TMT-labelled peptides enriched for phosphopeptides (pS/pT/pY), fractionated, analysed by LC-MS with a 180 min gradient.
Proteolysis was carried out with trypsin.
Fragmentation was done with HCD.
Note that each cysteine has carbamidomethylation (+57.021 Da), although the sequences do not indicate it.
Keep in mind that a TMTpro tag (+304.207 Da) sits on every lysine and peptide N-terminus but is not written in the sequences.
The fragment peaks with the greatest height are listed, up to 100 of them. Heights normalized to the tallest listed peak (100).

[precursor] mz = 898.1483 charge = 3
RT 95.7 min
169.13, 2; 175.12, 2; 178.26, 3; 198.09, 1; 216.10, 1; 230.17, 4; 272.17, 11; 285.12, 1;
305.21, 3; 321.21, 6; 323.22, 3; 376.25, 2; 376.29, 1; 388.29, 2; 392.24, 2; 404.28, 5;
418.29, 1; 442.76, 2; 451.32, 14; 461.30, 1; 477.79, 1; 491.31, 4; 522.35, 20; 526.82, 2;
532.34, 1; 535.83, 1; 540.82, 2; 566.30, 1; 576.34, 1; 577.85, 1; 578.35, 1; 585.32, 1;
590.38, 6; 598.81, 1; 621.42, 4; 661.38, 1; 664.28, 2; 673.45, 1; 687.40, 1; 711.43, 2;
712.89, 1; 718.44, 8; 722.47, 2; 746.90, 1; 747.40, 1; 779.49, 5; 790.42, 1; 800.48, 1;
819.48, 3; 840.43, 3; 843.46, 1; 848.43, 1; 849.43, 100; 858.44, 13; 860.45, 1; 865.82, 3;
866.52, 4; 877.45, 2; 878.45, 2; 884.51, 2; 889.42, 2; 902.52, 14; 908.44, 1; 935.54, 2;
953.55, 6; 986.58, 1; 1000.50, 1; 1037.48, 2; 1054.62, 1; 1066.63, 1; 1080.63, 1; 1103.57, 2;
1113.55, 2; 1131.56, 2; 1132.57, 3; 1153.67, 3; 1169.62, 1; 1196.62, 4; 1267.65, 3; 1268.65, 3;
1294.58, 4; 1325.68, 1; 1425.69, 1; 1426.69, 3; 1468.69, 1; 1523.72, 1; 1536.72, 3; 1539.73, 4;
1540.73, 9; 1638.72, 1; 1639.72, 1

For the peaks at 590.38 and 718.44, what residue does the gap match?
Measured gap 128.06 versus residue mass 128.06: a match to glutamine (Q).

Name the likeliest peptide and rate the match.
SVVQTT[Phospho]PVAGSQSLSSGTVAK (prob. 0.98)

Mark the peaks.
451.32: y1 | 522.35: y2 | 621.42: y3 | 722.47: y4 | 779.49: y5 | 866.52: y6 | 953.55: y7 | 1066.63: y8 | 1153.67: y9 | 392.24: b1 | 491.31: b2 | 590.38: b3 | 718.44: b4 | 819.48: b5 | 1000.50: b6 | 1196.62: b8 | 1267.65: b9 | 935.54: y7-H2O | 902.52: b6-H3PO4 | 198.09: int(AGS-H2O) | 216.10: int(AGS) | 305.21: whole tag | 1268.65: b9 13C

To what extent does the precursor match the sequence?
Theory gives m/z 898.1520; the error is then -4.1 ppm.

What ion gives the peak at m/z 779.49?
m/z 779.49 represents y5, namely the last 5 residues (GTVAK), charge 1+.

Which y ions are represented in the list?
y1, y2, y3, y4, y5, y6, y7, y8 and y9.

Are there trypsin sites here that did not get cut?
None present.